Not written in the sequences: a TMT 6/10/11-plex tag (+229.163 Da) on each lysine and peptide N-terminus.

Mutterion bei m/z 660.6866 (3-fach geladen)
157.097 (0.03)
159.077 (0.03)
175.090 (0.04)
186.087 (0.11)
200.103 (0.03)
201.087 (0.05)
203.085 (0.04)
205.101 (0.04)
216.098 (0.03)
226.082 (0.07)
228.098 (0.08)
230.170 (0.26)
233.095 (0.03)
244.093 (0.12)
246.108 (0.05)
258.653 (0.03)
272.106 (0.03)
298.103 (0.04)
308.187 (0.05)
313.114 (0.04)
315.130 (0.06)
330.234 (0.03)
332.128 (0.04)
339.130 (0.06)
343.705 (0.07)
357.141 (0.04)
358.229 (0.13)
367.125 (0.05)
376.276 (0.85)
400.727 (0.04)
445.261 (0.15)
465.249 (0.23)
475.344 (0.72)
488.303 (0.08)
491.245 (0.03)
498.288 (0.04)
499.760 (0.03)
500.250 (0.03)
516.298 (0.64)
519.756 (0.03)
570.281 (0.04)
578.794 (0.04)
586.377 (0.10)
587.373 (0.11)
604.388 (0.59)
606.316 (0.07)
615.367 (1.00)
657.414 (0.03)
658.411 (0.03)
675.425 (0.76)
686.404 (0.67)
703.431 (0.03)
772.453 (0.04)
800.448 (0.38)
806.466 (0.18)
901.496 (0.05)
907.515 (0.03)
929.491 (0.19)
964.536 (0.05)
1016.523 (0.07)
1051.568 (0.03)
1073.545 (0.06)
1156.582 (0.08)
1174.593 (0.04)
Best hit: QSAVANESGTMAEVK (prob. 99%)
Mods: only the fixed ones | Chemical formula: C77[13C]8H144N20[15N]2O29S | Mass error: -1.0 ppm | Share of listed intensity explained: 89% | Cleavages seen: 14 of 14 | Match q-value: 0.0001 | Source protein: LD44914p (Dmel\CG1635, Q95TK5) | Protein's organism: Drosophila melanogaster | Residues whose order the peaks leave open: none
Fragment annotation: 159.077 -> SA internal | 175.090 -> MA-CO internal | 186.087 -> AN internal | 201.087 -> AE internal | 203.085 -> MA internal | 205.101 -> TM-CO internal | 216.098 -> NE-CO internal | 226.082 -> NE-H2O internal | 228.098 -> SGT-H2O internal | 230.170 -> intact tag | 233.095 -> TM internal | 244.093 -> NE internal | 246.108 -> SGT internal | 315.130 -> ANE internal | 330.234 -> a1+ | 332.128 -> MAE internal | 358.229 -> b1+ | 376.276 -> y1+ | 445.261 -> b2+ | 475.344 -> y2+ | 488.303 -> a3+ | 498.288 -> b3-H2O+ | 516.298 -> b3+ | 586.377 -> y3-H2O+ | 587.373 -> a4+ | 604.388 -> y3+ | 615.367 -> b4+ | 657.414 -> y4-H2O+ | 658.411 -> a5+ | 675.425 -> y4+ | 686.404 -> b5+ | 772.453 -> a6+ | 800.448 -> b6+ | 806.466 -> y5+ | 901.496 -> a7+ | 907.515 -> y6+ | 929.491 -> b7+ | 964.536 -> y7+ | 1016.523 -> b8+ | 1051.568 -> y8+ | 1073.545 -> b9+ | 1156.582 -> b10-H2O+ | 1174.593 -> b10+

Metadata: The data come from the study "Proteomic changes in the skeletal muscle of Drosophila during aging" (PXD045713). The sample was taken from Drosophila melanogaster. Sample conditions: run type: fraction series; strain: w1118; material: thorax (skeletal muscle), male; mixed conditions: age 1 week and 8 weeks; fraction: 6. Enzyme used for proteolysis: trypsin. Recorded with HCD fragmentation (instrument: Orbitrap Fusion).